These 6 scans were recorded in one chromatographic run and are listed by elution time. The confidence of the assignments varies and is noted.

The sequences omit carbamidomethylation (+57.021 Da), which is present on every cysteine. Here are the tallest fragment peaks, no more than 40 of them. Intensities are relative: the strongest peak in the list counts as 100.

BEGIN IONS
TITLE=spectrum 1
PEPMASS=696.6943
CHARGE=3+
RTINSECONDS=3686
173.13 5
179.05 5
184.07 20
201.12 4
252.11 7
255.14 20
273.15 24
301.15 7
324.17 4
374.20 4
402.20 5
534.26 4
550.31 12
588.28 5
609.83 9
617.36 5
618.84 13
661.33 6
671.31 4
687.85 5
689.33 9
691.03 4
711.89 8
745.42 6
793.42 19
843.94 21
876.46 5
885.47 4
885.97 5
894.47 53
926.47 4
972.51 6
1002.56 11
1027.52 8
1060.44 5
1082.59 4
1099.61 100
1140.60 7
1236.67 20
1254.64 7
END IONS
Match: GSGVTTYSVHPGTVQSE(me)LVR (65%) / GSGVTTYSVHPGTVQSELVR(me) (20%)
Organism: Homo sapiens
Fragment annotation, taking the likeliest candidate:
m/z 617.36: y5
m/z 745.42: y6
m/z 1002.56: y9
m/z 1099.61: y10
m/z 550.31: y10^2
m/z 1236.67: y11
m/z 618.84: y11^2
m/z 711.89: y13^2
m/z 793.42: y14^2
m/z 843.94: y15^2
m/z 894.47: y16^2
m/z 972.51: y18^2
m/z 301.15: b4
m/z 402.20: b5
m/z 1082.59: y10-NH3
m/z 609.83: y11-H2O^2
m/z 885.47: y16-H2O^2
m/z 885.97: y16-NH3^2
m/z 184.07: b3-H2O
m/z 273.15: a4
m/z 374.20: a5
m/z 691.03: precursor-NH3^3
m/z 173.13: internal-VT-CO
m/z 201.12: internal-VT
m/z 324.17: internal-SVH

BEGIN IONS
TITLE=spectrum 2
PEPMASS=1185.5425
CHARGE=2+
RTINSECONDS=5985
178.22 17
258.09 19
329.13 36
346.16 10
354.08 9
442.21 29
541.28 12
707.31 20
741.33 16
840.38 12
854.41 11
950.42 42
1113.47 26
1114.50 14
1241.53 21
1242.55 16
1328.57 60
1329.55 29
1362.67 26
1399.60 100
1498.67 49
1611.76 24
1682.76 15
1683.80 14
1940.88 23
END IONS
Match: LTESPCALVASQYGWSGNME(me)R (30%) / LTESPCALVASQYGWSGNMER(me) (10%)
Fragment annotation, taking the likeliest candidate:
m/z 707.31: y6
m/z 950.42: y8
m/z 1113.47: y9
m/z 1241.53: y10
m/z 1328.57: y11
m/z 1399.60: y12
m/z 1498.67: y13
m/z 1611.76: y14
m/z 741.33: b7-H2O
m/z 854.41: b8-H2O
m/z 258.09: internal-PC
m/z 329.13: internal-PCA
m/z 442.21: internal-PCAL
m/z 541.28: internal-PCALV

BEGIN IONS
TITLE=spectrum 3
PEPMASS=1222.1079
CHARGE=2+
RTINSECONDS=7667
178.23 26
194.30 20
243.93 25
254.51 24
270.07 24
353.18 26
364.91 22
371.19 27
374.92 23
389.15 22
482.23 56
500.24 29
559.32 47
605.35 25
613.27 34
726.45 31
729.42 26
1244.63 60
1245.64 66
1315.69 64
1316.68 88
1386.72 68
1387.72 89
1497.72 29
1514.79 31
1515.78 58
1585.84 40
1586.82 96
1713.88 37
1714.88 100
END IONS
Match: ELQEMVQAQAASGEELAVAVAE(me)R (30%) / ELQEMVQAQAASGEELAVAVAER(me) (10%)
Fragment annotation, taking the likeliest candidate:
m/z 559.32: y5
m/z 729.42: y7
m/z 1244.63: y12
m/z 1315.69: y13
m/z 1386.72: y14
m/z 1514.79: y15
m/z 1585.84: y16
m/z 1713.88: y17
m/z 371.19: b3
m/z 500.24: b4
m/z 353.18: b3-H2O
m/z 482.23: b4-H2O
m/z 613.27: b5-H2O
m/z 1316.68: y13 isotope
m/z 1387.72: y14 isotope

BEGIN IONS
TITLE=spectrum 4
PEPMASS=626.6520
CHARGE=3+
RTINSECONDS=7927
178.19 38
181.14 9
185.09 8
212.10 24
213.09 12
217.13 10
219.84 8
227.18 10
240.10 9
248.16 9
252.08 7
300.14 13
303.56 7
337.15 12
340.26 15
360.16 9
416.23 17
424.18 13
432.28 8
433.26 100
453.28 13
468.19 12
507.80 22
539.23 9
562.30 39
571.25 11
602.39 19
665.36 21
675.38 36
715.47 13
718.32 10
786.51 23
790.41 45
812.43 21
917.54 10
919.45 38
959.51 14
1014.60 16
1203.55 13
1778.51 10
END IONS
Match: KIPNPDFFEDLEPFR(me) (85%)
Organism: Homo sapiens
Fragment annotation:
m/z 433.26: y3
m/z 217.13: y3^2
m/z 562.30: y4
m/z 675.38: y5
m/z 790.41: y6
m/z 919.45: y7
m/z 453.28: b4
m/z 665.36: b6
m/z 812.43: b7
m/z 959.51: b8
m/z 1203.55: b10
m/z 416.23: y3-NH3
m/z 185.09: internal-PD-CO
m/z 212.10: internal-PN
m/z 213.09: internal-PD
m/z 360.16: internal-PDF
m/z 424.18: internal-FFE
m/z 571.25: internal-PNPDF
m/z 718.32: internal-PNPDFF

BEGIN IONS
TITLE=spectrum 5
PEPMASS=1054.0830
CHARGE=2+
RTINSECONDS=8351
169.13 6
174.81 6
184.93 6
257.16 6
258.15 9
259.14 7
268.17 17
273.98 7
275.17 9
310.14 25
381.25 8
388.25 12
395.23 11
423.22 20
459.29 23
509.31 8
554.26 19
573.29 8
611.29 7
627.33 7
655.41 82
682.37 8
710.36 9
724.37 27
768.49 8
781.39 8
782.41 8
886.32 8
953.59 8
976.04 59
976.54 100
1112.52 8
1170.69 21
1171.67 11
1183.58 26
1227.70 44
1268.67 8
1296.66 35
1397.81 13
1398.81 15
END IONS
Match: GVPPDIMGIGPAYAIPVALQK (90%)
Organism: Homo sapiens
Fragment annotation:
m/z 275.17: y2
m/z 388.25: y3
m/z 459.29: y4
m/z 655.41: y6
m/z 768.49: y7
m/z 1170.69: y11
m/z 1227.70: y12
m/z 1397.81: y14
m/z 976.04: y19^2
m/z 257.16: y2-H2O
m/z 258.15: y2-NH3
m/z 268.17: internal-IGP
m/z 310.14: internal-PPD
m/z 381.25: internal-AIPV
m/z 423.22: internal-PPDI
m/z 554.26: internal-PPDIM
m/z 976.54: y19^2 isotope
m/z 1398.81: y14 isotope

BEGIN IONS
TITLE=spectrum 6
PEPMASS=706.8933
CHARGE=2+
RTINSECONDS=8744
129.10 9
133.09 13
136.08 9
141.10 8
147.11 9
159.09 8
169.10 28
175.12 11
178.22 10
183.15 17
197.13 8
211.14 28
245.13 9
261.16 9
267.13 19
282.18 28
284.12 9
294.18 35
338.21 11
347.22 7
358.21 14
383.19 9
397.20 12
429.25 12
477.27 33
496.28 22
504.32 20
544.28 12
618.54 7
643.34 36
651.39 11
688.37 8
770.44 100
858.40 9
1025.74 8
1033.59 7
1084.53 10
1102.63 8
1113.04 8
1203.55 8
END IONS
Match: VDPALFPPVPLFT (99%)
Organism: Homo sapiens
Fragment annotation:
m/z 267.13: y2
m/z 477.27: y4
m/z 770.44: y7
m/z 383.19: b4
m/z 496.28: b5
m/z 643.34: b6
m/z 282.18: internal-PAL
m/z 284.12: internal-DPA
m/z 294.18: internal-PPV
m/z 358.21: internal-LFP
m/z 429.25: internal-PALF
m/z 504.32: internal-PPVPL
m/z 651.39: internal-PPVPLF

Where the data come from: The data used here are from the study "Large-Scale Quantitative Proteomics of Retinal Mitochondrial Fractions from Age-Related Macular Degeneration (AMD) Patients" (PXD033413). The origin of the sample is Homo sapiens. Conditions of this sample: material: retinal pigment epithelium, organelle-enriched fraction; clinical group: early AMD (Minnesota Grading System stage 2). The digesting enzyme was trypsin. The data come from Orbitrap Fusion Lumos.